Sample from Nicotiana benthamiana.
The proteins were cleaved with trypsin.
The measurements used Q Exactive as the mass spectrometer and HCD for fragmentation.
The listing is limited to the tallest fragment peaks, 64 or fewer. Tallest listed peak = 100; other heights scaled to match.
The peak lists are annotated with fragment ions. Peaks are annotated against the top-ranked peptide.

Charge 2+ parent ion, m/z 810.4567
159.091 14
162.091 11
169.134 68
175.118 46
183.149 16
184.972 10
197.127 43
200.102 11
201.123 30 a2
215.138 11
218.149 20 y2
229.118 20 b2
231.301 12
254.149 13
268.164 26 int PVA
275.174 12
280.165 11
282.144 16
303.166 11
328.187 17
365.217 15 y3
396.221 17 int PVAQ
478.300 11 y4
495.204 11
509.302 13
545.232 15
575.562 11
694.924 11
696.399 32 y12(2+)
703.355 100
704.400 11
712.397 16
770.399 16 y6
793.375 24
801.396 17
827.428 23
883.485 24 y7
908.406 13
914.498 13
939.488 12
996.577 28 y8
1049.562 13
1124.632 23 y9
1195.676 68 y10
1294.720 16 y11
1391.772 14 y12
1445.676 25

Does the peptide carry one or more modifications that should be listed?
Nope.

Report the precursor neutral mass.
1618.899 Da, where the mass equals 2 times (m/z − 1.00728).

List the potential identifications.
VEPVAQLLEYLFAK
Assignment confidence: almost certain